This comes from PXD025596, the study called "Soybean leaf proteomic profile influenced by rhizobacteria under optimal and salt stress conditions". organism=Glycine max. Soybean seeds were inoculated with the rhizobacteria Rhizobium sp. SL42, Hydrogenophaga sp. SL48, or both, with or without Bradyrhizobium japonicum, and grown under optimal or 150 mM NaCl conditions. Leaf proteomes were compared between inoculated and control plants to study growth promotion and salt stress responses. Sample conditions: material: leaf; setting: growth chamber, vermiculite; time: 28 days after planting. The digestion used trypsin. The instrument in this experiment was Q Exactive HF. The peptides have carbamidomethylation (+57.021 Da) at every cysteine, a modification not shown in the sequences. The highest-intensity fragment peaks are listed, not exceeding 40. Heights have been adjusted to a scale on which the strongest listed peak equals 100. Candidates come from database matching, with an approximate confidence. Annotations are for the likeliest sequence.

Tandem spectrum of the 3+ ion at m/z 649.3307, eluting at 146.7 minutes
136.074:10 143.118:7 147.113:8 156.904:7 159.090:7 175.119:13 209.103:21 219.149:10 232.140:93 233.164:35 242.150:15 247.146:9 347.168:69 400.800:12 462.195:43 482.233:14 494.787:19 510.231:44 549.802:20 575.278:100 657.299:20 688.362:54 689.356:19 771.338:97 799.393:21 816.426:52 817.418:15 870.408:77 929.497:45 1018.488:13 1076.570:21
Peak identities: y5 (575.278), b7 (771.338), y2 (232.140), b8 (870.408), y3 (347.168), y6 (688.362), y7 (816.426), y8 (929.497), b5 (510.231), y4 (462.195), y7-17 (799.393), y9 (1076.570), b2 (209.103), b6 (657.299), internal LQ (242.150), y14-17^2+ (817.418), a5 (482.233), y1 (175.119), internal VF-28 (219.149), internal VF (247.146)
Top candidate: AHSDVFNVFLQILDDGR
Confidence: confident
Molecular formula: C87H132N24O27
Calculated monoisotopic mass: 1944.9694 Da
Bonds covered: 13 of 16
Observed mass: 1944.970 Da